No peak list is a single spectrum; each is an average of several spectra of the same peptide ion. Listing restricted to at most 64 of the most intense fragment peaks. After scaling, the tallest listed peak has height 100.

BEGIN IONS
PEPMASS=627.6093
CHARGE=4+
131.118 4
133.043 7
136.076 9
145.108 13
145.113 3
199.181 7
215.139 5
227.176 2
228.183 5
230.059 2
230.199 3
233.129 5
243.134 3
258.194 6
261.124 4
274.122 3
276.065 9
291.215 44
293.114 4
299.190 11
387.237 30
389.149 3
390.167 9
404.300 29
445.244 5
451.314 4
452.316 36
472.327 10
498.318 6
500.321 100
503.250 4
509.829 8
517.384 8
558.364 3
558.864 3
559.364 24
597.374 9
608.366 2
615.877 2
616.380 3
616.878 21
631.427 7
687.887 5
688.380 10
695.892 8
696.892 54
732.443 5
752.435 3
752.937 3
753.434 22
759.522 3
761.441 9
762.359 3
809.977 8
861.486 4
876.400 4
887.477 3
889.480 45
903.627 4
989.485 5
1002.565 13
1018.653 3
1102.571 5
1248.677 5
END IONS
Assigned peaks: 133.043 (imm(C(cam))), 136.076 (imm(Y)), 145.108 (tag ion), 199.181 (int. LL-CO), 215.139 (int. EL-CO), 227.176 (int. LL), 230.199 (a1), 233.129 (int. PY-CO), 243.134 (int. EL), 258.194 (b1), 261.124 (int. PY), 274.122 (int. LC(+57.02)), 276.065 (int. C(+57.02)D), 291.215 (y1), 293.114 (int. YE), 387.237 (b2), 389.149 (int. LC(+57.02)D), 390.167 (int. PYE), 404.300 (y2), 452.316 (y5++), 472.327 (a3), 500.321 (b3), 503.250 (int. ELPY), 509.829 (y6++), 517.384 (y3), 559.364 (y7++), 597.374 (b4), 608.366 (y8-NH3++), 616.878 (y8++), 631.427 (y4), 687.887 (y9-H2O++), 688.380 (y9-NH3++), 696.892 (y9++), 753.434 (y10++), 809.977 (y11++), 861.486 (a6), 889.480 (b6), 903.627 (y5), 1002.565 (b7), 1018.653 (y6)
What it could be:
1. (+144.10)-LELPYELLC(+57.02)DVDK(+144.10)NLLK(+144.10), 0.99
PTMs: an iTRAQ 4-plex tag on the N-terminus, carbamidomethylation on C9, an iTRAQ 4-plex tag on K13 and an iTRAQ 4-plex tag on K17
Elemental formula: C106[13C]9H191N24[15N]3O32S
Calculated monoisotopic mass: 2506.4082 Da
Cleavages seen: 15 of 16

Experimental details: The biological material was derived from Plasmodium falciparum. Fragmented using HCD.